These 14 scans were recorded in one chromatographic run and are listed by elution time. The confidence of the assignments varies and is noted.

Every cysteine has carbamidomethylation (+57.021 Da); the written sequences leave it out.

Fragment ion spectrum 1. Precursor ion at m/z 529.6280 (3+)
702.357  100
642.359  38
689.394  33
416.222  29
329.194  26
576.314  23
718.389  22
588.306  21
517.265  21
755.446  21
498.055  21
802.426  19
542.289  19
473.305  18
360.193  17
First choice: TFKAQIPVNATSPGR
Chance of being right: 99%
Other contenders: nothing close
Calculated mass: 1585.8576 Da
Explained intensity: 63%
Protein: Probable plastid-lipid-associated protein 10, chloroplastic (PAP10, Q8W4F1)
Residues the ladder does not order: T1-Q5, P7-V8, P13-R15
Annotation:
* 329.194 = y3
* 416.222 = y4
* 517.265 = y5
* 588.306 = y6
* 702.357 = y7
* 576.314 = b5
* 689.394 = b6
* 360.193 = b3-NH3

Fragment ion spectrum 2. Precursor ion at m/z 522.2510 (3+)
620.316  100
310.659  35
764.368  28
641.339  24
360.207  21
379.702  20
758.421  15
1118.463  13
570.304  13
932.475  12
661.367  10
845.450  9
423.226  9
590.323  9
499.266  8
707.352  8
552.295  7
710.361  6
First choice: FHLTAACGSPYGQR
Chance of being right: 90%
Other contenders: nothing close
Calculated mass: 1563.7252 Da
Explained intensity: 64%
Protein: At3g05625 (At3g05625, Q8GUK5)
Residues the ladder does not order: F1-T4, P10-R14
Annotation:
* 620.316 = y5
* 310.659 = y5 2+
* 707.352 = y6
* 764.368 = y7
* 499.266 = b4
* 570.304 = b5
* 641.339 = b6
* 552.295 = b5-H2O

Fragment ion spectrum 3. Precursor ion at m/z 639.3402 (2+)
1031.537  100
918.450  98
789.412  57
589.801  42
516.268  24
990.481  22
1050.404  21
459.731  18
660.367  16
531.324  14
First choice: VFLEEEKDLR
Chance of being right: 99%
Other contenders: nothing close
Calculated mass: 1276.6663 Da
Explained intensity: 95%
Residues the ladder does not order: K7-D8, L9-R10
Annotation:
* 531.324 = y4
* 660.367 = y5
* 789.412 = y6
* 918.450 = y7
* 459.731 = y7 2+
* 1031.537 = y8
* 516.268 = y8 2+
* 589.801 = y9 2+
* 990.481 = b8

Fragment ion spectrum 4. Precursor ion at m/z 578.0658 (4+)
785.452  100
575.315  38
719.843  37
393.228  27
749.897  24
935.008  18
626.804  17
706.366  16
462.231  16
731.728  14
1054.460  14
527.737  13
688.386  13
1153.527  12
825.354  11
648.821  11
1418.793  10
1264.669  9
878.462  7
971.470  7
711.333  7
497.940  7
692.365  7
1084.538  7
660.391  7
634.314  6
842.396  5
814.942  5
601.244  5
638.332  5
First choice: VQNVIEKPHNDHLPLLEASR
Chance of being right: 90%
Other contenders: nothing close
Calculated mass: 2308.2288 Da
Explained intensity: 58%
Residues the ladder does not order: V1-V4, E6-K7, P8-H9, N10-H12, E17-R20
Annotation:
* 462.231 = y4
* 575.315 = y5
* 688.386 = y6
* 785.452 = y7
* 393.228 = y7 2+
* 1264.669 = y11
* 749.897 = y13 2+
* 878.462 = y15 2+
* 935.008 = y16 2+
* 706.366 = b12 2+
* 692.365 = y12-H2O 2+

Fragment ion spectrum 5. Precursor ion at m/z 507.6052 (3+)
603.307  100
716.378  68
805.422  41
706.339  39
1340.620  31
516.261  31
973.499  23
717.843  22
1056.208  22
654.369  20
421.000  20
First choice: VPDHVSAVLSGFHR
Chance of being right: 90%
Other contenders: nothing close
Calculated mass: 1519.7896 Da
Explained intensity: 72%
Residues the ladder does not order: V1-V5, S6-A7, G11-R14
Annotation:
* 516.261 = y4
* 603.307 = y5
* 716.378 = y6
* 973.499 = y9
* 706.339 = b7
* 805.422 = b8

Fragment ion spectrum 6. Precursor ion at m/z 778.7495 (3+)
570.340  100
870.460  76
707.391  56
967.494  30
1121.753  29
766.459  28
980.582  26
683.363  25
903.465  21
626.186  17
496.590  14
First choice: PTRNIAIGGVQEEVYHPNALR
Chance of being right: 90%
Other contenders: nothing close
Calculated mass: 2333.2240 Da
Explained intensity: 68%
Protein: Aquaporin TIP1-2 (TIP1-2, Q41963)
Residues the ladder does not order: P1-I7, G8-E13, P17-R21
Annotation:
* 570.340 = y5
* 707.391 = y6
* 870.460 = y7
* 766.459 = b7
* 683.363 = b13 2+

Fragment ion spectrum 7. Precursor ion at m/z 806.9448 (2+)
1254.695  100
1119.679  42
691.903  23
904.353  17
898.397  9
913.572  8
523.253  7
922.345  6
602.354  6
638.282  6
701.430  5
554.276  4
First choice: TEKPEDLVVALAEAK
Chance of being right: 90%
Other contenders: nothing close
Calculated mass: 1611.8720 Da
Explained intensity: 61%
Residues the ladder does not order: T1-E2, P4-D6, L7-V8, A10-K15
Annotation:
* 602.354 = y6
* 701.430 = y7
* 913.572 = y9
* 1254.695 = y12
* 691.903 = y13 2+

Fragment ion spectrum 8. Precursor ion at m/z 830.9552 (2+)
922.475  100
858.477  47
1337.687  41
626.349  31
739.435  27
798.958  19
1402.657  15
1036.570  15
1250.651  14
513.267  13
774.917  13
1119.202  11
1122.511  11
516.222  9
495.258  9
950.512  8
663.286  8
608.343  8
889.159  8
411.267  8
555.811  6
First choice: IPLSSQLPGDM(+15.99)VFIK
Chance of being right: 90%
Other contenders: nothing close
Calculated mass: 1659.8906 Da
Explained intensity: 75%
Residues the ladder does not order: I1-L3, S5-Q6, P8-K15
Annotation:
* 922.475 = y8
* 1250.651 = y11
* 1337.687 = y12
* 411.267 = b4
* 626.349 = b6
* 739.435 = b7
* 858.477 = y8-CH4SO
* 608.343 = b6-H2O
* 798.958 = precursor-CH4SO 2+
* 513.267 = internal PLSSQ
* 663.286 = internal PGDM(+15.99)VF

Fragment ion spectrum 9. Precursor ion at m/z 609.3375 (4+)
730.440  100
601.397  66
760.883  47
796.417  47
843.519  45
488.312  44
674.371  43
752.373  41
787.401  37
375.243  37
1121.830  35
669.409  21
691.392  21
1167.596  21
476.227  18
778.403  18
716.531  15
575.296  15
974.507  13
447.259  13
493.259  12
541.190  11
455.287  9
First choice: QNLHVVKPSTSVDDALELLVEK
Chance of being right: 90%
Other contenders: nothing close
Calculated mass: 2433.3115 Da
Explained intensity: 75%
Residues the ladder does not order: Q1-H4, K7-D14, L19-K22
Annotation:
* 488.312 = y4
* 601.397 = y5
* 730.440 = y6
* 843.519 = y7
* 493.259 = b4
* 691.392 = b6
* 760.883 = b14 2+
* 796.417 = b15 2+
* 476.227 = b4-NH3
* 575.296 = b5-NH3
* 674.371 = b6-NH3
* 752.373 = b14-NH3 2+
* 787.401 = b15-H2O 2+
* 455.287 = internal ELLV

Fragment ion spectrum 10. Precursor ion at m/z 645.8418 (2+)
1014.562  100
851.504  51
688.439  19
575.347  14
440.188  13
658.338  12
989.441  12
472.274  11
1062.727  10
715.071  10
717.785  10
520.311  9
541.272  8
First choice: EFYKGDIYKK
Chance of being right: 60%
Other contenders: nothing close
Annotation:
* 851.504 = y7
* 1014.562 = y8
* 440.188 = b3

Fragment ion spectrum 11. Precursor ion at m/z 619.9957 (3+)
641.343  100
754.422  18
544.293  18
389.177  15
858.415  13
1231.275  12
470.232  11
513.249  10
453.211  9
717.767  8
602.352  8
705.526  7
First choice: AGNVQPYQFVLPPNWK
Chance of being right: 90%
Other contenders: nothing close
Calculated mass: 1856.9574 Da
Explained intensity: 74%
Protein: PsbP domain-containing protein 6, chloroplastic (PPD6, Q9LXX5)
Residues the ladder does not order: A1-Q5, P6-Q8, F9-V10, P13-K16
Annotation:
* 544.293 = y4
* 641.343 = y5
* 754.422 = y6
* 470.232 = b5
* 858.415 = b8
* 453.211 = b5-NH3

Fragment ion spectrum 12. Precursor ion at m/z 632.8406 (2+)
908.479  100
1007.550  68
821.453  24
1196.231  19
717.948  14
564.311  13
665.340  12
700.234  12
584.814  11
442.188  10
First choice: WAVSGVTEFLR
Chance of being right: 90%
Other contenders: nothing close
Calculated mass: 1263.6612 Da
Explained intensity: 72%
Residues the ladder does not order: W1-A2, G5-T7, E8-R11
Annotation:
* 564.311 = y4
* 821.453 = y7
* 908.479 = y8
* 1007.550 = y9

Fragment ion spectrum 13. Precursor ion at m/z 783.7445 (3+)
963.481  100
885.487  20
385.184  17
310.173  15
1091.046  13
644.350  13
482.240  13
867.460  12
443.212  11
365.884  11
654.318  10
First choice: QPAYLALQPFGTVPAVVDGDYK
Chance of being right: 60%
Other contenders: nothing close
Annotation:
* 310.173 = y2
* 963.481 = y9
* 482.240 = y9 2+
* 644.350 = b6
* 885.487 = b8
* 867.460 = b8-H2O

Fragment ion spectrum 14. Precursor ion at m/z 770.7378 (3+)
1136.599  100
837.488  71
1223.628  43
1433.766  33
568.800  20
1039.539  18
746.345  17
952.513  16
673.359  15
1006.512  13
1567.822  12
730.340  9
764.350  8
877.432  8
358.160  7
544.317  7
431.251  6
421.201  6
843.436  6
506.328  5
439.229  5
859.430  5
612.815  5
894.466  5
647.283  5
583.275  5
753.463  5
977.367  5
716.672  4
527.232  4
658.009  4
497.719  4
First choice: EVEVGSYLPLSPSDPSFVLFK
Chance of being right: 90%
Other contenders: nothing close
Calculated mass: 2309.1831 Da
Explained intensity: 75%
Protein: PsbP domain-containing protein 6, chloroplastic (PPD6, Q9LXX5)
Residues the ladder does not order: E1-E3, V4-Y7, P9-L10, P15-F17, V18-K21
Annotation:
* 506.328 = y4
* 837.488 = y7
* 952.513 = y8
* 1039.539 = y9
* 1136.599 = y10
* 568.800 = y10 2+
* 1223.628 = y11
* 1433.766 = y13
* 358.160 = b3
* 764.350 = b7
* 877.432 = b8
* 583.275 = b6-H2O
* 746.345 = b7-H2O
* 859.430 = b8-H2O

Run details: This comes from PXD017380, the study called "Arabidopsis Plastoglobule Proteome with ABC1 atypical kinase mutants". The sample is from Arabidopsis thaliana. Sample conditions: strain: Col-0; time: 2.5 weeks growth; medium: soil, 16 hour photoperiod. enzyme=trypsin. The measurements were made on Q Exactive.